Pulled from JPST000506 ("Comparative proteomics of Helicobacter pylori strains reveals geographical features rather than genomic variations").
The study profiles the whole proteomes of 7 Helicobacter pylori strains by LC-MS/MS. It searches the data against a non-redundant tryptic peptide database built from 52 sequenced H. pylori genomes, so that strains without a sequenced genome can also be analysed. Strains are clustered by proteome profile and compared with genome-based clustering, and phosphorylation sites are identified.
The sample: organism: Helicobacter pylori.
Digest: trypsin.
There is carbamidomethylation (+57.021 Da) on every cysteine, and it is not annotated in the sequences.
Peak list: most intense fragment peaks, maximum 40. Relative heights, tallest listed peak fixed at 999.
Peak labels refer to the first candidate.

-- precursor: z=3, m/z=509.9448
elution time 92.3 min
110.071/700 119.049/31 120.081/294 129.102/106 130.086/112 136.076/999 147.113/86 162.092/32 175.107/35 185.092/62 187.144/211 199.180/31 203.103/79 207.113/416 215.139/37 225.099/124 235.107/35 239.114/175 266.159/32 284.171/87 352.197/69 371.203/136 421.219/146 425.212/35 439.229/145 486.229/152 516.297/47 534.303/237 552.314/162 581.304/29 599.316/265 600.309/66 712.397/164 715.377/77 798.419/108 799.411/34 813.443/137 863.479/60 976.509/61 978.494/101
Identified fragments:
m/z 147.113: y1 +K
m/z 284.171: y2 +H
m/z 371.203: y3 +S
m/z 486.229: y4 +D
m/z 599.316: y5 +L
m/z 712.397: y6 +L
m/z 813.443: y7 +T
m/z 976.509: y8 +Y
m/z 239.114: b2 +HT
m/z 352.197: b3 +L
m/z 439.229: b4 +S
m/z 552.314: b5 +I
m/z 715.377: b6 +Y
m/z 129.102: y1-18
m/z 130.086: y1-17
m/z 266.159: y2-18
m/z 235.107: y4-17^2
m/z 581.304: y5-18
m/z 421.219: b4-18
m/z 534.303: b5-18
m/z 798.419: b7-18
m/z 187.144: int. TL-28
m/z 215.139: int. TL
m/z 225.099: int. SH
m/z 110.071: Imm-H
m/z 136.076: Imm-Y
Top candidate: HTLSIYTLLDSHK
Certainty: near certain, 99%
Other contenders: none in contention
Mass error: +2.1 ppm; Share of listed intensity explained: 78%; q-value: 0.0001; Stretches of unproven order: H1-T2